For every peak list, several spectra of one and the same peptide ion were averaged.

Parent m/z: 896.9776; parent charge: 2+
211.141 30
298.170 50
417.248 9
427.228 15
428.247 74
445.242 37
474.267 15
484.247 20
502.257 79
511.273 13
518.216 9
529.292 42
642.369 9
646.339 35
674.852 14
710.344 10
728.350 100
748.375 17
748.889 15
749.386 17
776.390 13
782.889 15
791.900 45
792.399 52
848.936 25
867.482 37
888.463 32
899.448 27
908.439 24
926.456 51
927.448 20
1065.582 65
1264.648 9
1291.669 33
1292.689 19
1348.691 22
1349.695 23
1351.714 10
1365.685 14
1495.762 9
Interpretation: PLSFGPEPTPQITPSPK, probability 99%
PTMs: none
Formula: C83H129N19O25
Monoisotopic mass: 1791.9407 Da
Matched intensity: 93%
Order taken from the database: P1-L2, P6-E7, P8-T9, P10-Q11, P14-K17
Peak annotations:
y4	428.247
y5	529.292
y6	642.369
y8	867.482
y10	1065.582
y12	1291.669
y12++	646.339
y13	1348.691
y13++	674.852
y14	1495.762
y14++	748.375
y15++	791.900
b2	211.141
b3	298.170
b4	445.242
b5	502.257
b7	728.350
b9	926.456
b12	1264.648
b13	1365.685
y5-H2O	511.273
y15-H2O++	782.889
b4-H2O	427.228
b5-H2O	484.247
b7-H2O	710.344
b9-H2O	908.439
a4	417.248
a5	474.267
precursor-NH3++	888.463
y14++ iso1	748.889
y14++ iso2	749.386
y15++ iso1	792.399
b9 iso1	927.448
y12 iso1	1292.689
y13 iso1	1349.695

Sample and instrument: The sample comes from Zea mays. Tandem mass spectra were obtained by CID.